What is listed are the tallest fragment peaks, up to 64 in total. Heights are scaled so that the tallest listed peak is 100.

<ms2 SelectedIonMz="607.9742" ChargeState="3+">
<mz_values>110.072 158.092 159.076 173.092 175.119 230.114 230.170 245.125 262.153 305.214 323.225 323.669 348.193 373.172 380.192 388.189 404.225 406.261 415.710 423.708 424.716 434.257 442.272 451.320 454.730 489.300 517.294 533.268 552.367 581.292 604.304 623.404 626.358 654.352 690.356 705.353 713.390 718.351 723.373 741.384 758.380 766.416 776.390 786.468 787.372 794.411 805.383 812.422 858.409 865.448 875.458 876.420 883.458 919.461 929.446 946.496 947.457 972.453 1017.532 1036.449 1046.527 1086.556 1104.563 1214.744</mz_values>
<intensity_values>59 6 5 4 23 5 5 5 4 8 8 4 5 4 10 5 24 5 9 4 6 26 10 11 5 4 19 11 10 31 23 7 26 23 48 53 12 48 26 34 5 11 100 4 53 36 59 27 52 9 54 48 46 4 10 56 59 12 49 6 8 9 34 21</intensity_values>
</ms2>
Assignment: [TMTpro]-EM[Oxidation]HSAAVATAEAASR
Probability correct: 0.99
Formula: C68[13C]7H125N21[15N]2O27S | Monoisotopic mass: 1820.9012 Da | Precursor error: -0.2 ppm | Matched intensity: 81% | Protein: Interferon regulatory factor 2-binding protein 2-like (LOC103061473, A0A9F2WGF4) | Protein positions: 88-102 | Species: Python bivittatus
Marked peaks:
y8: 776.390
imm H: 110.072
b6: 947.457
b4: 805.383
y10: 946.496
y9: 875.458
y7: 705.353
b4-H2O: 787.372
b5-H2O: 858.409
y11: 1017.532
b5: 876.420
a3: 690.356
b3: 718.351
b6-CH4SO: 883.458
b4-CH4SO: 741.384
y12: 1104.563
b2: 581.292
b5-CH4SO: 812.422
b1: 434.257
y4: 404.225
y1: 175.119
y6: 604.304
b3-CH4SO: 654.352
b2-CH4SO: 517.294
y5: 533.268
b6-H2O: 929.446
y12-H2O: 1086.556
b7: 1046.527
cleaved tag: 305.214
y1-NH3: 158.092
y8-H2O: 758.380
a1: 406.261
y2-NH3: 245.125
int(SA): 159.076
int(SAA): 230.114
a6: 919.461
y2: 262.153
int(AT): 173.092
int(ATAE): 373.172

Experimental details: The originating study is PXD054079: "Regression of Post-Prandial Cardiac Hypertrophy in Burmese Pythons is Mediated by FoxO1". The material is from Python bivittatus. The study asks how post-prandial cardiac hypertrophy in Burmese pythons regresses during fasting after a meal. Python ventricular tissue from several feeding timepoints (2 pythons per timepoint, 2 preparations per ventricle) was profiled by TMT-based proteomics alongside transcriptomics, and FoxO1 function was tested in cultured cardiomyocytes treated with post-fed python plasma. Sample conditions: material: heart ventricle tissue; mixed: pooled feeding timepoints (TMT multiplex). Digestion of the proteins employed trypsin. Acquisition instrument: Q Exactive HF-X. Processing: isotope clusters collapsed and converted to charge 1; other peaks left as measured.